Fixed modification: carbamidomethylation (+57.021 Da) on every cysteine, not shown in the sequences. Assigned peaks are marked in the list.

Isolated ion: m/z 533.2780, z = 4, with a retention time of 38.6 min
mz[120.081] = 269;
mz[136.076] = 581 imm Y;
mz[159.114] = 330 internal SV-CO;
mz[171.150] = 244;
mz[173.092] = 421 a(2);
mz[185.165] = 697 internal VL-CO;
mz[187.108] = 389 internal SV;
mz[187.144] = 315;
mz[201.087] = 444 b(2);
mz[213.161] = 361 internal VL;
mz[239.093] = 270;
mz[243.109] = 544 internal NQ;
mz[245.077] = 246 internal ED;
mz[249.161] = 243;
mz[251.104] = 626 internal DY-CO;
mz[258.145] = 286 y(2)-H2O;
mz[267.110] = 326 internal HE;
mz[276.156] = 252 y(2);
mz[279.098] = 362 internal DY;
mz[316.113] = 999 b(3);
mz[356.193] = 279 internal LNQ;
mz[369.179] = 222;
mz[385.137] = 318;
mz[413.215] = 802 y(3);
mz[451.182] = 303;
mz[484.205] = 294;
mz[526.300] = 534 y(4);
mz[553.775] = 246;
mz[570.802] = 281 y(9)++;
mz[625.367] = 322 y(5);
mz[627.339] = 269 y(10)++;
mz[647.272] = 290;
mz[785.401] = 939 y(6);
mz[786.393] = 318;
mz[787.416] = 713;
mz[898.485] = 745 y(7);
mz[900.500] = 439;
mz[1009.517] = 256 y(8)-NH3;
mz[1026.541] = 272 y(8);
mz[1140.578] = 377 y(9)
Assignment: AEDYLSVVLNQLCVLHEK
Certainty: very strong, 99%
PTMs: only the fixed ones
Error: +0.1 ppm
Explained intensity: 73%
Cleavages seen: 11 of 17
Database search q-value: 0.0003
Protein match: Albumin (ALB, P02768)
Peptide ends: one end was not made by the enzyme
Residues whose order the peaks leave open: A1-E2, Y4-V8, E17-K18

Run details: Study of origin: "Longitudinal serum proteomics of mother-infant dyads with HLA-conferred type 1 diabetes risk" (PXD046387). Derived from Homo sapiens. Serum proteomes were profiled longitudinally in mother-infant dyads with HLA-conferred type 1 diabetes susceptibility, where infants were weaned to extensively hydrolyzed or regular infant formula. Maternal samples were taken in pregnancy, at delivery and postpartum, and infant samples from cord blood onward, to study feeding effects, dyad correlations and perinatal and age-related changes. Serum diluted in 8 M urea, reduced (DTT), alkylated (IAA), trypsin digested, SepPak desalted; 500 ng on EASY-nLC 1200 with 40 cm C18 column, Q Exactive HF, data-dependent top-15 HCD. Experimental condition: material: cord blood serum; clinical group: HLA-conferred type 1 diabetes risk; time: birth. Cleavage enzyme: trypsin. Data were collected with HCD fragmentation on Q Exactive HF.